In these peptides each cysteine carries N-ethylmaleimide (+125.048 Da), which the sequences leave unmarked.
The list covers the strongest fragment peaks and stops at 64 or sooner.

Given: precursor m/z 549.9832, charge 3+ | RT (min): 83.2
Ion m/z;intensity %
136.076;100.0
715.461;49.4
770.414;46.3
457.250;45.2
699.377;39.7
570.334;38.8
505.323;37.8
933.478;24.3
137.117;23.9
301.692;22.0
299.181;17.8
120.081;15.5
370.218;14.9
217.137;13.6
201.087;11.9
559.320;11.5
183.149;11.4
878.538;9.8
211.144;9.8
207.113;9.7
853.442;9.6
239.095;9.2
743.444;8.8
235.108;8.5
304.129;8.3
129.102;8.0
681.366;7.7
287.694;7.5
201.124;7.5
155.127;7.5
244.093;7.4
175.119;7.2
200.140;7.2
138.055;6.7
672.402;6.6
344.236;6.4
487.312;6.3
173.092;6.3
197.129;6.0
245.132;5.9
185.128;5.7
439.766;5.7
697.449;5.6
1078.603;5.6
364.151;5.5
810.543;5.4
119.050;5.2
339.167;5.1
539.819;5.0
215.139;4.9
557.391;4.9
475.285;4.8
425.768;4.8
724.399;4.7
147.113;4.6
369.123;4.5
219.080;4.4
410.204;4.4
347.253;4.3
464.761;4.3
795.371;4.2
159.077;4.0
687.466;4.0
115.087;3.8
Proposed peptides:
#1 GTK[Label:13C(6)15N(2)]PLPLYAEISASGK[Label:13C(6)15N(2)] | almost certain, 99%
Chemical formula: C62[13C]12H122N14[15N]4O23 | Monoisotopic mass: 1646.9214 Da | Mass error: +3.8 ppm | Backbone bonds with an ion: 11 of 15 | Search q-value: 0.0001 | Source protein: GH05406p (mRpS30, Q9VXP3) | Position in protein: 410-425 | Species: Drosophila melanogaster | Observed mass: 1646.928 Da | Order not shown by the fragments: G1-T2, K3-L5, S14-G15
What each peak is: 136.076 [Imm-Y]; 137.117 [y1-H2O]; 155.127 [y1]; 159.077 [b2]; 173.092 [AE-CO internal]; 183.149 [PL-CO internal]; 201.087 [AE internal]; 201.124 [IS internal]; 207.113 [YA-CO internal]; 211.144 [PL internal]; 235.108 [YA internal]; 299.181 [y3]; 301.692 [b6++]; 347.253 [K[Label:13C(6)15N(2)]PL internal]; 364.151 [YAE internal]; 370.218 [y4]; 439.766 [b8++]; 457.250 [y5]; 475.285 [b9++]; 487.312 [b5-H2O]; 505.323 [b5]; 570.334 [y6]; 681.366 [y7-H2O]; 687.466 [a7]; 697.449 [b7-H2O]; 699.377 [y7]; 715.461 [b7]; 770.414 [y8]; 933.478 [y9]; 1078.603 [b10]

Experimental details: The biological source of the sample is Drosophila melanogaster. Sample details: strain: S2R+; material: cells; silac mix: Hakai knockdown (heavy) vs lacZ control knockdown (light), forward. enzyme=trypsin. Spectra were acquired by HCD fragmentation; the instrument was Q Exactive Plus.